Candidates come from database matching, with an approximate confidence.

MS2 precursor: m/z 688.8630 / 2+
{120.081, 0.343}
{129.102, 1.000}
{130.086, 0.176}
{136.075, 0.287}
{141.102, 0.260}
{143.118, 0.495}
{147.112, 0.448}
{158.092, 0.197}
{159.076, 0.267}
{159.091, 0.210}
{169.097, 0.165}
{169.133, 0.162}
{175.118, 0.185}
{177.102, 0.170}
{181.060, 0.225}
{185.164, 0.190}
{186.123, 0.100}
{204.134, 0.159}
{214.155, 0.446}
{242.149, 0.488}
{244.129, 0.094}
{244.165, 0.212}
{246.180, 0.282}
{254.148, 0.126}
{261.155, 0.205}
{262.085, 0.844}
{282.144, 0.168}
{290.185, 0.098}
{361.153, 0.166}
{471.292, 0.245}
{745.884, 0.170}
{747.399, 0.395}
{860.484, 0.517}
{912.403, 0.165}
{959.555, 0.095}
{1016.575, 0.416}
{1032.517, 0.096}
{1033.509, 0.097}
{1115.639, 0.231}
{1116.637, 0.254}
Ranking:
* NM(ox)VGVISVSEAVR (0.99)
Elemental formula: C57H101N17O20S; Theoretical neutral mass: 1375.7130 Da; Precursor mass error: -1.1 ppm; Cleavages seen: 7 of 12; Neutral mass: 1375.711 Da; Order taken from the database: N1-M2, S7-E10, A11-V12
Assignments: 175.12 = y(1) | 747.40 = y(7) | 860.48 = y(8) | 959.56 = y(9) | 1016.58 = y(10) | 1115.64 = y(11) | 262.09 = b(2) | 361.15 = b(3) | 1032.52 = b(10) | 158.09 = y(1)-NH3 | 1116.64 = y(11) 13C

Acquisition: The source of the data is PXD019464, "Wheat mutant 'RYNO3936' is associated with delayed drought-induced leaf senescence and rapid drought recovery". The sample was taken from Triticum aestivum. The sample: material: leaf. Enzymatic digestion was performed using trypsin. Recorded on Orbitrap Fusion.